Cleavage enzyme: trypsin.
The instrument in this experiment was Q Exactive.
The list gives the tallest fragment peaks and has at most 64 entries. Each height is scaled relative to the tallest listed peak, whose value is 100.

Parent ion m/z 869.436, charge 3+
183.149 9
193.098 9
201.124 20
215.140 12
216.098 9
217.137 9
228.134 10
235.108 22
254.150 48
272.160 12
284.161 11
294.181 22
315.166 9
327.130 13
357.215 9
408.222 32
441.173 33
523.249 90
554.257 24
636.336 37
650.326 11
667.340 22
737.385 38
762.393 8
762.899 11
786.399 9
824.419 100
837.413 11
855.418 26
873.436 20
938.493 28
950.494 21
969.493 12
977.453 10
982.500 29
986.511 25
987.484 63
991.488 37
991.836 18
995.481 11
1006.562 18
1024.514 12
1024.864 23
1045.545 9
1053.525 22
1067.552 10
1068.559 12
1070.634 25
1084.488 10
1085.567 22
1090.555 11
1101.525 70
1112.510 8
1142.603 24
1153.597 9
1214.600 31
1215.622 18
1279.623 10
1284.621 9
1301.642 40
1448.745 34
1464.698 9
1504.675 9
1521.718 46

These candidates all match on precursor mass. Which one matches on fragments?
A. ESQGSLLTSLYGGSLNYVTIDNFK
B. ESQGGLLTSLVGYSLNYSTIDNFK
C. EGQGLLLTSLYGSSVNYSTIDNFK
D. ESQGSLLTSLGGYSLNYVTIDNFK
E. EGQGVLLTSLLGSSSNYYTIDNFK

B
Ion types: b and y; matched: 5 for A, 17 for B, 8 for C, 5 for D and 6 for E.

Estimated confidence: very strong, 99%
Peaks accounted for: {"201.12": "internal SL", "215.14": "internal LT", "216.10": "internal SQ", "228.13": "internal LN", "294.18": "y2", "315.17": "internal SLN", "327.13": "b3-H2O", "357.22": "internal SLVG", "408.22": "y3", "441.17": "b5-H2O", "523.25": "y4", "554.26": "b6-H2O", "636.34": "y5", "667.34": "b7-H2O", "737.39": "y6", "786.40": "b8", "824.42": "y7", "855.42": "b9-H2O", "873.44": "b9", "969.49": "b10-NH3", "986.51": "b10", "987.48": "y8", "1067.55": "b11-H2O", "1068.56": "b11-NH3", "1084.49": "y9-NH3", "1085.57": "b11", "1101.53": "y9", "1142.60": "b12", "1214.60": "y10", "1284.62": "y11-NH3", "1301.64": "y11", "1464.70": "y12", "1504.68": "y13-NH3", "1521.72": "y13"}